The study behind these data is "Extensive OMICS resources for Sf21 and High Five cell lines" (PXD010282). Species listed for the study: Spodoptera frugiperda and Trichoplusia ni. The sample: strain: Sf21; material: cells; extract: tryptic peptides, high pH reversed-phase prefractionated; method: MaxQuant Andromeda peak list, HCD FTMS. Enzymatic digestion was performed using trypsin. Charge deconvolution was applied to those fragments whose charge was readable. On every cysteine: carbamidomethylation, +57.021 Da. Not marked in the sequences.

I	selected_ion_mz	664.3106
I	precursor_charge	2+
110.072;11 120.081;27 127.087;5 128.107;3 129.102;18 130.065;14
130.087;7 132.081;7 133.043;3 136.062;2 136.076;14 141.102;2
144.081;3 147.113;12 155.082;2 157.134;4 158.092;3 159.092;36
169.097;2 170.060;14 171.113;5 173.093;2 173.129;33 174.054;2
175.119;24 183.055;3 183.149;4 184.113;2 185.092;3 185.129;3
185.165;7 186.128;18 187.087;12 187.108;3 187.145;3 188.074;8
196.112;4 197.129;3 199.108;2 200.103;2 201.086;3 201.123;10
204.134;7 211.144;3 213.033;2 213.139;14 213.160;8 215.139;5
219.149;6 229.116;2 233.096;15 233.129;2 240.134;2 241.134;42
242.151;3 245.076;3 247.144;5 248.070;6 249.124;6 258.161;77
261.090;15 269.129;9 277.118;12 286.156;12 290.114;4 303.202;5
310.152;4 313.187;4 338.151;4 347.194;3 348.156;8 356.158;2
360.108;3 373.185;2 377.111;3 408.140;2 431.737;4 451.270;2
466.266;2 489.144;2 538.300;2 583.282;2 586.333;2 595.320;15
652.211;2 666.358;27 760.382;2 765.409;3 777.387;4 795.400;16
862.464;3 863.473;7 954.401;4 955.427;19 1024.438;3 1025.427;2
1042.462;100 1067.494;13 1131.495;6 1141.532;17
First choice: WVSCEAGSYIR (near certain, 99%)
Mods: only the fixed ones; Calculated mass: 1326.6027 Da; Precursor error: +3.0 ppm; Cleavages seen: 9 of 10; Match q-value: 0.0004; Observed mass: 1326.607 Da; Specificity: one end was not made by the enzyme; Residues whose order the peaks leave open: Y9-I10
Fragment annotation: 133.043 imm(C(cam)) | 136.076 imm(Y) | 158.092 y1-17 | 159.092 imm(W) | 169.097 int VS-18 | 173.093 int EA-28 | 175.119 y1 | 187.108 int VS | 201.086 int EA | 248.070 int SC | 258.161 a2 | 286.156 b2 | 373.185 b3 | 377.111 int SCE | 451.270 y3 | 538.300 y4 | 595.320 y5 | 666.358 y6 | 777.387 y7-18 | 795.400 y7 | 955.427 y8 | 1042.462 y9 | 1141.532 y10